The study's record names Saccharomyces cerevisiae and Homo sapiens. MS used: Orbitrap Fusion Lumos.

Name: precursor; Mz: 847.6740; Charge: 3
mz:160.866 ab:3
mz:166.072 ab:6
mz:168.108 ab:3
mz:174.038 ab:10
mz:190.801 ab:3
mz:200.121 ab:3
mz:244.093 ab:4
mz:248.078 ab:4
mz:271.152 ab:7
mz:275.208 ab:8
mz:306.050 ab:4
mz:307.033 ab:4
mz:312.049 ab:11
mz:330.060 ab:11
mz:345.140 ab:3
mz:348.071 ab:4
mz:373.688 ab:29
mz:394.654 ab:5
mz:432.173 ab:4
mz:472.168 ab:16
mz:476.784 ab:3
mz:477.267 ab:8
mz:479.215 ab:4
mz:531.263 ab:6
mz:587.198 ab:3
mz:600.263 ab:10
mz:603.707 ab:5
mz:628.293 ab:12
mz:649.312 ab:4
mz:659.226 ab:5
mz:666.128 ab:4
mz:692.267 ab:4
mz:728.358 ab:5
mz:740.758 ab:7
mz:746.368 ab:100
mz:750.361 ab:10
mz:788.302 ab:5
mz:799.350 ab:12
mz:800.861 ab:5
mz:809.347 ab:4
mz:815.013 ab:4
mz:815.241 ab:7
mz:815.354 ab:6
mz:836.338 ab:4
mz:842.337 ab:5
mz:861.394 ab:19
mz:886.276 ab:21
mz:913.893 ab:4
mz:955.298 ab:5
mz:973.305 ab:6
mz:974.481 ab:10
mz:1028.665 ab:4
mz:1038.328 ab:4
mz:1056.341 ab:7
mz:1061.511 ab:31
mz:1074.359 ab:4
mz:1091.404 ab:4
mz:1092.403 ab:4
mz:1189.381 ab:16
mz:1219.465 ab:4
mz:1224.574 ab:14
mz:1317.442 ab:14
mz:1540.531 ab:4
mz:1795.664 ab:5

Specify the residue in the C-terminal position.
Residue: lysine (K).

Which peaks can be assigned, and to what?
| m/z | ion |
|---|---|
| 275.21 | y2 +KK |
| 477.27 | y4 +SD |
| 649.31 | y6 +GD |
| 746.37 | y7 +P |
| 373.69 | y7 2+ |
| 861.39 | y8 +D |
| 974.48 | y9 +L |
| 1061.51 | y10 +S |
| 531.26 | y10 2+ |
| 1224.57 | y11 +Y |
| 271.15 | b2 +RN |
| 815.24 | b6 |
| 886.28 | b7 +A |
| 973.31 | b8 +S |
| 1074.36 | b9 +T |
| 1189.38 | b10 +D |
| 1317.44 | b11 +Q |
| 659.23 | b11 2+ |
| 740.76 | b12 2+ +Y |
| 1795.66 | b15 +SLD |
| 728.36 | y7-H2O |
| 788.30 | b7-H3PO4 |
| 394.65 | b7-H3PO4 2+ |
| 955.30 | b8-H2O |
| 1056.34 | b9-H2O |
| 1091.40 | b10-H3PO4 |
| 1219.47 | b11-H3PO4 |
| 815.01 | precursor-H3PO4 3+ |
| 244.09 | int(DQ) |
| 345.14 | int(TDQ) |
| 432.17 | int(STDQ) |
| 472.17 | int(PGDSD) |
| 479.22 | int(YSLD) |
| 600.26 | int(PGDSDK) |
| 815.35 | precursor-H3PO4 3+ isotope |
| 1092.40 | b10-H3PO4 isotope |

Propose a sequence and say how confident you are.
1) RNS[+79.9663]M[+15.9949]DDASTDQYSLDPGDSDKK - 0.99

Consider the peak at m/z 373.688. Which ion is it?
m/z 373.688 represents y7 2+, namely the last 7 residues (PGDSDKK), charge 2+.